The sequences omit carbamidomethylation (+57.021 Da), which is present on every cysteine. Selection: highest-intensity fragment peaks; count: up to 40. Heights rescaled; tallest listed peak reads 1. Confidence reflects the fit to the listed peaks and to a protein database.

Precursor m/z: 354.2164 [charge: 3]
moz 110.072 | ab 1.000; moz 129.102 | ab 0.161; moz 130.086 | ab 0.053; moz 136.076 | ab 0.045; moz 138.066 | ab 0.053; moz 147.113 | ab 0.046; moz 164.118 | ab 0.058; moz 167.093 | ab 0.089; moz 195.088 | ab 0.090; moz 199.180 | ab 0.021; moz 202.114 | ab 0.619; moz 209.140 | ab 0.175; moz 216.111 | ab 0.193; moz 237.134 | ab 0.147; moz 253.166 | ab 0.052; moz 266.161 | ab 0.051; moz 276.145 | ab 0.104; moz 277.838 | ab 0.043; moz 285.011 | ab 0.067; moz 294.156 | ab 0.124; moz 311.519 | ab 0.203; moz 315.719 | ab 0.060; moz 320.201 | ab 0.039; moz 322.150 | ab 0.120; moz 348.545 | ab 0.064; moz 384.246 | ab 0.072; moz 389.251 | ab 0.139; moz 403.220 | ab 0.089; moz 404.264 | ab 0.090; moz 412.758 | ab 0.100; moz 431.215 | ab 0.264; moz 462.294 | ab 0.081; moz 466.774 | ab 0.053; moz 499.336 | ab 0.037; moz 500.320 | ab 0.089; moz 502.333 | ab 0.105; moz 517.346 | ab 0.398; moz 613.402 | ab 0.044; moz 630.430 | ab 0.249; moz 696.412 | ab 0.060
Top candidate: HVGHLLRTK
How sure: near certain
Mods: none; Error: -2.6 ppm; Intensity explained: 70%; Protein's organism: Homo sapiens; Measured neutral mass: 1059.627 Da; Stretches of unproven order: R7-T8
Peak labels: 110.072 -> immonium H | 129.102 -> y1-H2O | 130.086 -> y1-NH3 | 147.113 -> y1 | 167.093 -> int(GH-CO) | 195.088 -> int(GH) | 209.140 -> a2 | 216.111 -> b4 2+ | 237.134 -> b2 | 266.161 -> a3 | 276.145 -> b3-H2O | 294.156 -> b3 | 315.719 -> y5 2+ | 348.545 -> p-NH3 3+ | 384.246 -> y6 2+ | 403.220 -> a4 | 404.264 -> y3 | 412.758 -> y7 2+ | 431.215 -> b4 | 462.294 -> y8 2+ | 499.336 -> y4-H2O | 500.320 -> y4-NH3 | 517.346 -> y4 | 613.402 -> y5-NH3 | 630.430 -> y5

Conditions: The sample analysed here came from Homo sapiens. Sample details: method: Q Exactive, LC-MS/MS. The proteins underwent trypsin digestion. Fragmentation type: HCD.